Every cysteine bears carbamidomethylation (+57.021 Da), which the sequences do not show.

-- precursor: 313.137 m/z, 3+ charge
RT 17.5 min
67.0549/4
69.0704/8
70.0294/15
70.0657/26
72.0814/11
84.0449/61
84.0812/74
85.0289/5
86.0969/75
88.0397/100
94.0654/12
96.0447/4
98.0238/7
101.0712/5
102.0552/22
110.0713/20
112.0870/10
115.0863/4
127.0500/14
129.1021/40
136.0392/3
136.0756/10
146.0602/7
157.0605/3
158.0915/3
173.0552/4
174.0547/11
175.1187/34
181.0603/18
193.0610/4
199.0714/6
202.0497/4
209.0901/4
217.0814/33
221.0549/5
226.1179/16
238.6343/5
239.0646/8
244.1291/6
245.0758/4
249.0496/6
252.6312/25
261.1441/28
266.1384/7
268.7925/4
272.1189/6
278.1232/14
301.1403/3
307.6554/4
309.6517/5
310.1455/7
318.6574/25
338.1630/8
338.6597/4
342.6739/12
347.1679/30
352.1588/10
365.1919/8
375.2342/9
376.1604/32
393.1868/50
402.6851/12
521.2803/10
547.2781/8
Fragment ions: 88.04 -> a1, 84.08 -> immonium K-17, 84.04 -> immonium E-18, 393.19 -> y2, 175.12 -> y1, 217.08 -> a2, 376.16 -> y2-17, 347.17 -> y5^2, 261.14 -> y3^2, 318.66 -> y4^2, 252.63 -> y3-17^2, 102.06 -> immonium E, 402.69 -> y6-18^2, 112.09 -> immonium R-17, 521.28 -> y3, 338.16 -> y5-18^2, 310.15 -> y4-17^2, 309.65 -> y4-18^2, 245.08 -> b2, 158.09 -> y1-17
Candidate sequences:
* DEGDKW(+31.99)R | 0.90
Calculated mass: 936.3937 Da | Backbone bonds with an ion: 5 of 6 | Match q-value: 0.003 | Protein match: Glutathione S-transferase class-mu 26 kDa isozyme (P08515) | Measured neutral mass: 936.389 Da | Order not shown by the fragments: D1-E2

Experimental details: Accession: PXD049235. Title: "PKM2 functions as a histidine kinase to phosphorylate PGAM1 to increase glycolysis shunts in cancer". The sample was taken from Homo sapiens. Sample conditions: strain: A549; material: cells; extract: PGAM1 immunoprecipitate, in-gel digest. Proteins were digested with trypsin. Mass spectrometer Q Exactive HF, fragmentation HCD.